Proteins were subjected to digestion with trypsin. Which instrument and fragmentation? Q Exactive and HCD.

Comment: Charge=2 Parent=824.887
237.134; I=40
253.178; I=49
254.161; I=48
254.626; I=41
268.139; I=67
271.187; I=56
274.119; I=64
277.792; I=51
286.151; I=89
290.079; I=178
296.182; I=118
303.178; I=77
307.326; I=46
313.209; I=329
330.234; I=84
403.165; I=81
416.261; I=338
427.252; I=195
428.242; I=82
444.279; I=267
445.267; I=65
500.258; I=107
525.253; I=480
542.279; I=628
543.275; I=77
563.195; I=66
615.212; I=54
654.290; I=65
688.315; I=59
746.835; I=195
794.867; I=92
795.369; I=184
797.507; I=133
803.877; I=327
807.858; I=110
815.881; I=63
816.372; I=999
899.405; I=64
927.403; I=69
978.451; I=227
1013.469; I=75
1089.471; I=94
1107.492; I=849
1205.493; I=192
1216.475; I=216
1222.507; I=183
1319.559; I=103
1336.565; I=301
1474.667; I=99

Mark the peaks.
y2 +QR 303.178, y3 +L 416.261, y7 978.451, y8 +E 1107.492, y10 +ND 1336.565, y11++ +R 746.835, b2 +RR 313.209, b3 +N 427.252, b4 +D 542.279, y2-NH3 286.151, y8-H2O 1089.471, y9-NH3 1205.493, b2-NH3 296.182, b4-NH3 525.253, b5-NH3 654.290, b7-NH3 927.403, b9-NH3 1216.475, precursor-H2O++ 815.881, precursor-NH3++ 816.372, int(C[Carbamidomethyl]I) 274.119, int(EC[Carbamidomethyl]) 290.079, int(EC[Carbamidomethyl]I) 403.165, int(EC[Carbamidomethyl]IC[Carbamidomethyl]) 563.195

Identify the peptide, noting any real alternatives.
RRNDEC[Carbamidomethyl]IC[Carbamidomethyl]ELQR (prob. 99%)